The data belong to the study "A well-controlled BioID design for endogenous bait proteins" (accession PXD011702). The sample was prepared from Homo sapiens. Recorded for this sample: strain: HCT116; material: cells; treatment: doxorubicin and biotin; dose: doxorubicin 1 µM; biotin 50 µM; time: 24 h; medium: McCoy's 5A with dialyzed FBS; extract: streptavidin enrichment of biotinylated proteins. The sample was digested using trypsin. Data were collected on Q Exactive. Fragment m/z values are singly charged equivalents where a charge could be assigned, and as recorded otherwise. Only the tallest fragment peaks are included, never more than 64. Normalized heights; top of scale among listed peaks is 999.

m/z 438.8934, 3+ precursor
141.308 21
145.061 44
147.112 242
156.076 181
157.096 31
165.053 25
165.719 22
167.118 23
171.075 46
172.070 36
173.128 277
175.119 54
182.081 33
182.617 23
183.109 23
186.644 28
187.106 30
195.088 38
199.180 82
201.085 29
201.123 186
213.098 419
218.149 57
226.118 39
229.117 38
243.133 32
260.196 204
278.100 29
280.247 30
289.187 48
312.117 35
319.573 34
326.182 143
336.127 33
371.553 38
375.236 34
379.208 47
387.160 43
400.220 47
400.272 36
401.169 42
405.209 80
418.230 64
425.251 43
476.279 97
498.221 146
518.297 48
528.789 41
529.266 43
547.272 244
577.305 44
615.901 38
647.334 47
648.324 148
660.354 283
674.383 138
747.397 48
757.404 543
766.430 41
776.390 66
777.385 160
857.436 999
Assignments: b2 = 145.061 | y1 = 147.112 | y2 = 260.196 | y7^2 = 379.208 | int PPSTD = 498.221 | y10^2 = 528.789 | y6 = 660.354 | y7 = 757.404
Proposed peptide: SGNGNKPPSTDLK (secure, 99%)
Mass error: +0.6 ppm; Explained intensity: 25%; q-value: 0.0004; Species: Homo sapiens; Observed mass: 1313.658 Da